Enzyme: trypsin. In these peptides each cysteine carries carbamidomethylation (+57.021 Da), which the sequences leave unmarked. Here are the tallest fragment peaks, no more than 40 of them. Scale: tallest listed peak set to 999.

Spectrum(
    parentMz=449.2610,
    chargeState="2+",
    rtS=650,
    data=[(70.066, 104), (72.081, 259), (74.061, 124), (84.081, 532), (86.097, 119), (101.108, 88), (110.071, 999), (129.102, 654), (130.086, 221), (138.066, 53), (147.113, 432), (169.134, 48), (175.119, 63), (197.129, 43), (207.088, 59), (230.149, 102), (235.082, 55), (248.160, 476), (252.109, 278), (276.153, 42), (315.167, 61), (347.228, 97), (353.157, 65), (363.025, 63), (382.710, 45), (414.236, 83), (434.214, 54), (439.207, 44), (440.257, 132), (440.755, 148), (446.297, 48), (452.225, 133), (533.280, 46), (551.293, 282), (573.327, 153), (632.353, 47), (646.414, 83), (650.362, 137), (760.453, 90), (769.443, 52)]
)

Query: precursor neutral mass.
Neutral mass: 896.507 Da; formula: (m/z − 1.00728) × 2.

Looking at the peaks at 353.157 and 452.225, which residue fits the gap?
A residue mass of 99.068, that of valine (V), matches the observed gap of 99.068.

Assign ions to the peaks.
- 72.08: immonium V
- 74.06: immonium T
- 84.08: immonium K-17
- 101.11: immonium K
- 110.07: immonium H
- 129.10: y(1)-18
- 130.09: y(1)-17
- 147.11: y(1)
- 230.15: y(2)-18
- 235.08: b(2)-17
- 248.16: y(2)
- 252.11: b(2)
- 276.15: b(5)^2
- 315.17: internal NTV
- 347.23: y(3)
- 353.16: b(3)
- 414.24: internal NTVV
- 434.21: b(4)-18
- 440.26: prec-18^2
- 440.76: prec-18^2 M+1
- 446.30: y(4)
- 452.23: b(4)
- 533.28: b(5)-18
- 551.29: b(5)
- 632.35: b(6)-18
- 646.41: y(6)
- 650.36: b(6)
- 760.45: y(7)

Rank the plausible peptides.
1) HNTVVVTK (99%)

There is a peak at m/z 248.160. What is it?
For m/z 248.160, the assignment is y(2): the last 2 residues (TK), charge 1+.

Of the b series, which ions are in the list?
b2, b3, b4, b5 and b6.

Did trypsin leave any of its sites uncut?
Zero.

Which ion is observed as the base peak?
The ion at m/z 110.071 is immonium H, corresponding to the immonium ion of histidine.